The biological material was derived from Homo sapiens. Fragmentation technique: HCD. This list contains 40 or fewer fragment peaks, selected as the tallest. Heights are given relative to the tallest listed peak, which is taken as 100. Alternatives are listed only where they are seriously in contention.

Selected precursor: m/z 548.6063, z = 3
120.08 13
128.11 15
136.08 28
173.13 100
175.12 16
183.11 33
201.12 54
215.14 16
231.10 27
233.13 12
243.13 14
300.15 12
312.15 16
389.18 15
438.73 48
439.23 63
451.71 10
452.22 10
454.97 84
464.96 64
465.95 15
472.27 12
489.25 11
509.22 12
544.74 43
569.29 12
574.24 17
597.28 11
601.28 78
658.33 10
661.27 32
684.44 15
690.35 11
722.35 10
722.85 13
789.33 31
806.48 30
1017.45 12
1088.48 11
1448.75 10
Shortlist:
- VTEILADIQSHM[Oxidation]DR | 99%
Chemical formula: C68H114N20O25S
Monoisotopic mass: 1642.7985 Da
Cleavages seen: 9 of 13
From protein: Tripartite motif-containing protein 44 (TRIM44, Q96DX7)
Organism: Homo sapiens
Stretches of unproven order: V1-T2, E3-I4, H11-D13
Fragment ions: 173.13 (a2); 175.12 (y1); 183.11 (b2-H2O); 201.12 (b2); 215.14 (internal EI-CO); 231.10 (internal TE); 243.13 (internal EI); 300.15 (internal LAD); 312.15 (b3-H2O); 451.71 (y7²⁺); 509.22 (y8²⁺); 544.74 (y9²⁺); 569.29 (y10-CH4SO²⁺); 574.24 (y4); 597.28 (y5-CH4SO); 601.28 (y10²⁺); 661.27 (y5); 690.35 (y12-CH4SO²⁺); 722.35 (y12²⁺); 722.85 (y12²⁺ iso1); 789.33 (y6); 1017.45 (y8); 1088.48 (y9)